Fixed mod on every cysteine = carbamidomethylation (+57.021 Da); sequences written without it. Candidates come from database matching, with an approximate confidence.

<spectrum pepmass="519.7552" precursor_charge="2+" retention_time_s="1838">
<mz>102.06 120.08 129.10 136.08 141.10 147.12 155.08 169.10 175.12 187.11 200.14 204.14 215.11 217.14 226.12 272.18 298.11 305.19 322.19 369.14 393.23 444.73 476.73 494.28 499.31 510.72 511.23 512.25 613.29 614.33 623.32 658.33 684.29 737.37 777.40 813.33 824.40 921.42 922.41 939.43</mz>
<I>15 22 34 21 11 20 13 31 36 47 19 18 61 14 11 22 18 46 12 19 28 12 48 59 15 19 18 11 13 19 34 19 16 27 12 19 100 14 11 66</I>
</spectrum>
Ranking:
1. VDSNETAFR (prob. 0.99)
Mods: none; Molecular formula: C43H67N13O17; Monoisotopic mass: 1037.4778 Da; From protein: Elongation factor G (fusA, A0A1D2JVD7); Taxon: Brochothrix thermosphacta; Stretches of unproven order: none
Peak labels:
824.40,y7
939.43,y8
215.11,b2
494.28,y4
187.11,a2
175.12,y1
623.32,y5
393.23,y3
737.37,y6
120.08,F immonium
102.06,E immonium
921.42,y8-H2O
322.19,y2
922.41,y8-NH3

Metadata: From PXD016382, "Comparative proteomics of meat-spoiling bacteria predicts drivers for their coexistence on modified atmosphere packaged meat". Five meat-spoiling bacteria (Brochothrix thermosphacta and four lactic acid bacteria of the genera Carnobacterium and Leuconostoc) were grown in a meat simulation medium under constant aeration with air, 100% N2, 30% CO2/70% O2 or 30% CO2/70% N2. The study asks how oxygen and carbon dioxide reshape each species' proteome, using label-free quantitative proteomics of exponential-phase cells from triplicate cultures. The sample: material: bacterial cells; medium: meat simulation medium; time: exponential growth phase. The proteins underwent trypsin digestion. Which instrument and fragmentation? Q Exactive HF-X and HCD.